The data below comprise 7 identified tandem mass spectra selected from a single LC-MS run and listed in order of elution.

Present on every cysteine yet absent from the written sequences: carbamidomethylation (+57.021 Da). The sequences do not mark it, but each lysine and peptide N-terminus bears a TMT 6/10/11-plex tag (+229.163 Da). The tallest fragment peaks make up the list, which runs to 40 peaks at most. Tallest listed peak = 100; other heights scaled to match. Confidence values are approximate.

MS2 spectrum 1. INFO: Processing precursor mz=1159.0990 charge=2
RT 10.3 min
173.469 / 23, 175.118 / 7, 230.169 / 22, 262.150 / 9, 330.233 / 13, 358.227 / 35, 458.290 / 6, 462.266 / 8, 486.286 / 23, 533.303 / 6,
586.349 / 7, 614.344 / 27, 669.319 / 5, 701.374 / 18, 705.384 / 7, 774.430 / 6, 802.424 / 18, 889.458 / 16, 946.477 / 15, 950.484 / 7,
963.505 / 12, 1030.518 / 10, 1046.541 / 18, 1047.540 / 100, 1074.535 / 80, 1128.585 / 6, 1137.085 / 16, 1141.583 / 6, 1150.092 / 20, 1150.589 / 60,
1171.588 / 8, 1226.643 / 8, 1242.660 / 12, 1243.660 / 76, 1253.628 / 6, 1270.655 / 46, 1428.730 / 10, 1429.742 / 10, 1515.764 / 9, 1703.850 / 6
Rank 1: QQQSTSGQPVPSGTTAATVSR 0.99
Mods: only the fixed ones
Elemental formula: C92[13C]4H162N29[15N]O36
Share of listed intensity explained: 92%
Measured neutral mass: 2316.183 Da
Labelled peaks: {"y1": 175.118, "intact tag": 230.169, "y2": 262.150, "a1": 330.233, "b1": 358.227, "a2": 458.290, "y4": 462.266, "b2": 486.286, "y5": 533.303, "a3": 586.349, "b3": 614.344, "b4": 701.374, "y7": 705.384, "a5": 774.430, "b5": 802.424, "b6": 889.458, "b7": 946.477, "y10": 950.484, "y11-NH3": 1030.518, "a8": 1046.541, "y11": 1047.540, "b8": 1074.535, "precursor-H2O²⁺": 1150.092, "precursor-NH3²⁺": 1150.589, "b9": 1171.588, "y13-NH3": 1226.643, "a10": 1242.660, "y13": 1243.660, "b10-NH3": 1253.628, "b10": 1270.655, "y15": 1428.730, "y15 isotope": 1429.742, "y16": 1515.764, "y18": 1703.850}

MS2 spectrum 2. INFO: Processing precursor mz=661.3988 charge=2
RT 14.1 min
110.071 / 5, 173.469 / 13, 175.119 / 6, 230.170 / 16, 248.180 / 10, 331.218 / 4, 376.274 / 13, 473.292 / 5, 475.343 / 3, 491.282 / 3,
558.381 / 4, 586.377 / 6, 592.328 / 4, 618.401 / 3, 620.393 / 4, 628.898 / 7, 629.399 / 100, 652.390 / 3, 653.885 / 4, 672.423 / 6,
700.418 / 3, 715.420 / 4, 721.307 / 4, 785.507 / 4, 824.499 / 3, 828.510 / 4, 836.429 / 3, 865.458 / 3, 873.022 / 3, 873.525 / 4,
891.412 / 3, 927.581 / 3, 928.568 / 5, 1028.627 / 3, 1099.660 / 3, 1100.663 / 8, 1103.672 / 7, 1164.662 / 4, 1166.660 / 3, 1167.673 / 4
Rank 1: TAAINM[Oxidation]VK 0.90
Mods: oxidation on M6
Elemental formula: C52[13C]8H106N12[15N]2O16S
Share of listed intensity explained: 57%
Measured neutral mass: 1320.783 Da
Labelled peaks: {"intact tag": 230.170, "b1": 331.218, "y1": 376.274, "b3": 473.292, "y2": 475.343, "a4": 558.381, "b4": 586.377, "precursor-CH4SO²⁺": 629.399, "precursor-H2O²⁺": 652.390, "a5": 672.423, "b5": 700.418, "y5-CH4SO": 785.507, "y7-CH4SO": 927.581}

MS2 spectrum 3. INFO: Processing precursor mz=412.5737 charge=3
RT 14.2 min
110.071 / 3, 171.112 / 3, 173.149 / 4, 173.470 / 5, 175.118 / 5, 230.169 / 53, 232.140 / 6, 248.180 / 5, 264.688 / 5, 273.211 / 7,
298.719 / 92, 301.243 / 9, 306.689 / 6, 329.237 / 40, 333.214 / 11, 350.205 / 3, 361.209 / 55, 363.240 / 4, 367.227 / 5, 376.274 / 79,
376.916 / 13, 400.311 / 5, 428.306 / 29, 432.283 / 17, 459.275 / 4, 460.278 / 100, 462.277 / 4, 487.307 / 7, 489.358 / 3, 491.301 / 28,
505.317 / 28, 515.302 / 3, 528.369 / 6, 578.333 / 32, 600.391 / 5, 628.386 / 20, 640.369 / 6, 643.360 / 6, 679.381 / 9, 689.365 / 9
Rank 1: MVPTSDK 0.99
Mods: only the fixed ones
Elemental formula: C48[13C]8H96N10[15N]2O16S
Share of listed intensity explained: 53%
Measured neutral mass: 1234.699 Da
Labelled peaks: {"intact tag": 230.169, "a1": 333.214, "b1": 361.209, "y1": 376.274, "a2": 432.283, "b2": 460.278, "y2": 491.301, "y3": 578.333, "b4-H2O": 640.369, "y4": 679.381}

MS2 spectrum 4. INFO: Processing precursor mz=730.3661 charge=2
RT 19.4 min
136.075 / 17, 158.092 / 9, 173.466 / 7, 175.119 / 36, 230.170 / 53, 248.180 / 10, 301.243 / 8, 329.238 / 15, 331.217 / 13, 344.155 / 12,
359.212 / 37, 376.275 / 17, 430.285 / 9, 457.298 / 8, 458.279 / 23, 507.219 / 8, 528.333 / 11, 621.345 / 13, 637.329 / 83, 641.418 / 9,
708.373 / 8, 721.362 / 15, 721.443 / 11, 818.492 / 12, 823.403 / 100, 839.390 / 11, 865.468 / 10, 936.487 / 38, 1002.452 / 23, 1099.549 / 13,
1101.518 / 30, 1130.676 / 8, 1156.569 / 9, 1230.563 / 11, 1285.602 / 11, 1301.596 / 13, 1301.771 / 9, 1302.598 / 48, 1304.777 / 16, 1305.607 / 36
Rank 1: EVYSDLYGER 0.99
Mods: only the fixed ones
Elemental formula: C62[13C]4H99N14[15N]O22
Share of listed intensity explained: 69%
Measured neutral mass: 1458.718 Da
Labelled peaks: {"imm. Y": 136.075, "y1-NH3": 158.092, "y1": 175.119, "intact tag": 230.170, "a1": 331.217, "y3-NH3": 344.155, "b1": 359.212, "a2": 430.285, "b2": 458.279, "y4-NH3": 507.219, "b3": 621.345, "y5": 637.329, "b4": 708.373, "precursor-H2O²⁺": 721.362, "b5": 823.403, "y7": 839.390, "b6": 936.487, "y8": 1002.452, "b7": 1099.549, "y9": 1101.518, "b8": 1156.569, "b9": 1285.602}
Probably co-isolated: VQAISNQLK, 2+, precursor 729.95. Ions: y1 376.275, b2 457.298, b3 528.333, b4 641.418, y5 818.492, y8 1130.676

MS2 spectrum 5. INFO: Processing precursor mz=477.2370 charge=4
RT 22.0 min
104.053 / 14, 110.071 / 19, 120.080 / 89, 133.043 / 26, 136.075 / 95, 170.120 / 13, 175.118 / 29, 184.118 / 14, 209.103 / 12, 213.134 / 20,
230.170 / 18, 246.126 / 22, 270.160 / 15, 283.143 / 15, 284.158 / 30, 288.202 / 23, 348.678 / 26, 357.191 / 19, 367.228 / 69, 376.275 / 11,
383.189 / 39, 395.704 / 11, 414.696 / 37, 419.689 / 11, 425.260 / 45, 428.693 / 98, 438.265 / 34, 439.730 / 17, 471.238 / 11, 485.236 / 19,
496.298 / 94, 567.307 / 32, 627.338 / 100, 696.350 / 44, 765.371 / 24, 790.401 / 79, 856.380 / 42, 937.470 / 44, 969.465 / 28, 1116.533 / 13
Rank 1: HAEECLFYMAHIR 0.99
Mods: only the fixed ones
Elemental formula: C82[13C]4H129N22[15N]O22S2
Share of listed intensity explained: 84%
Measured neutral mass: 1904.919 Da
Labelled peaks: {"imm. M": 104.053, "imm. H": 110.071, "imm. F": 120.080, "imm. C(cam)": 133.043, "imm. Y": 136.075, "y1": 175.118, "b1²⁺": 184.118, "int(AH)": 209.103, "y3²⁺": 213.134, "intact tag": 230.170, "b3²⁺": 284.158, "y2": 288.202, "b4²⁺": 348.678, "b1": 367.228, "y6²⁺": 395.704, "b5-H2O²⁺": 419.689, "y3": 425.260, "b5²⁺": 428.693, "b2": 438.265, "b6²⁺": 485.236, "y4": 496.298, "b3": 567.307, "y5": 627.338, "b4": 696.350, "y6": 790.401, "b5": 856.380, "y7": 937.470, "b6": 969.465, "b7": 1116.533}

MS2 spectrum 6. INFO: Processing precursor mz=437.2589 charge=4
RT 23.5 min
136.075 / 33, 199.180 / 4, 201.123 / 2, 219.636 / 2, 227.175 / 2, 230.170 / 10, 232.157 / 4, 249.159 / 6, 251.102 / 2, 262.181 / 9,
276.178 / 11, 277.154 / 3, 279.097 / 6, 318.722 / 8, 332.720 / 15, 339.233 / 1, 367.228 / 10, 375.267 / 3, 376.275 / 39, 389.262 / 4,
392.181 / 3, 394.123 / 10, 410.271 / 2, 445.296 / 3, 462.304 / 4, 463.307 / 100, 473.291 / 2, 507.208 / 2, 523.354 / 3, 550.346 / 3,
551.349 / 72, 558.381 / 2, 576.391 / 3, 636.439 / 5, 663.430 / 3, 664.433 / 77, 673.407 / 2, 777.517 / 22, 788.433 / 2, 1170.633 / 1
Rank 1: HALIIYDDLSK 0.99
Mods: only the fixed ones
Elemental formula: C75[13C]8H134N16[15N]2O22
Share of listed intensity explained: 94%
Measured neutral mass: 1745.006 Da
Labelled peaks: {"imm. Y": 136.075, "int(LI-CO)": 199.180, "int(LS)": 201.123, "b2²⁺": 219.636, "int(LI)": 227.175, "intact tag": 230.170, "y2²⁺": 232.157, "int(IY-CO)": 249.159, "int(YD-CO)": 251.102, "b3²⁺": 276.178, "int(IY)": 277.154, "int(YD)": 279.097, "b4²⁺": 332.720, "a1": 339.233, "b1": 367.228, "y1": 376.275, "b5²⁺": 389.262, "int(IYD)": 392.181, "int(YDD)": 394.123, "a2": 410.271, "y2-H2O": 445.296, "y2": 463.307, "int(IYDD)": 507.208, "a3": 523.354, "b3": 551.349, "y3-H2O": 558.381, "y3": 576.391, "a4": 636.439, "b4": 664.433, "y4-H2O": 673.407, "b5": 777.517, "y5-H2O": 788.433, "b8": 1170.633}

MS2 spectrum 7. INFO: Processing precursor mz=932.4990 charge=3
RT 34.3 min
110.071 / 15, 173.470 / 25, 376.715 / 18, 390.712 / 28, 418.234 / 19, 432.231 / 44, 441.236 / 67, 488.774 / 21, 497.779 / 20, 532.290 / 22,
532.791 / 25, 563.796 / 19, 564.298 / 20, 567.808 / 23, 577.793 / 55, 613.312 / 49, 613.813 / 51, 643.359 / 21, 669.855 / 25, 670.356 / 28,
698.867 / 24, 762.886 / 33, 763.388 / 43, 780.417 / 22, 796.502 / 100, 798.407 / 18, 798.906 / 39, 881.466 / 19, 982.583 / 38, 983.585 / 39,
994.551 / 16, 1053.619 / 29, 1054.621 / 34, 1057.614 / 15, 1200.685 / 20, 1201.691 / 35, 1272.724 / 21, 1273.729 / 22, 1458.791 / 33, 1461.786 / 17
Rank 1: QVEGHTICALGEAFAWPIQGLIR 0.99
Mods: only the fixed ones
Elemental formula: C124[13C]4H200N33[15N]O34S
Share of listed intensity explained: 69%
Measured neutral mass: 2794.475 Da
Labelled peaks: {"imm. H": 110.071, "b5²⁺": 390.712, "b6-H2O²⁺": 432.231, "b6²⁺": 441.236, "b7-H2O²⁺": 488.774, "b7²⁺": 497.779, "b8²⁺": 577.793, "b9²⁺": 613.312, "b9²⁺ isotope": 613.813, "b4": 643.359, "b10²⁺": 669.855, "b10²⁺ isotope": 670.356, "b12²⁺": 762.886, "b5-NH3": 763.388, "b5": 780.417, "y7": 796.502, "b13²⁺": 798.407, "b6": 881.466, "y8": 982.583, "y8 isotope": 983.585, "b7": 994.551, "y9": 1053.619, "y9 isotope": 1054.621, "y10": 1200.685}

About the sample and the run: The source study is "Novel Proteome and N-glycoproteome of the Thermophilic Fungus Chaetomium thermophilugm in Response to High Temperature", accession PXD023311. Source organism: Thermochaetoides thermophila. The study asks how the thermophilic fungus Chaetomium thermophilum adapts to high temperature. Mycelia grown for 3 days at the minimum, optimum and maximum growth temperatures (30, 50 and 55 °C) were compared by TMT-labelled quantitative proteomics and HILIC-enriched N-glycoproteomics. Conditions of this sample: strain: CGMCC 3.17990; material: mycelium; medium: CCM medium; time: 3 days growth; temperature: 30, 50 and 55 °C mixed in one TMT set; fraction: 4. Digestion enzyme: trypsin. Mass spectrometer Q Exactive Plus, fragmentation HCD.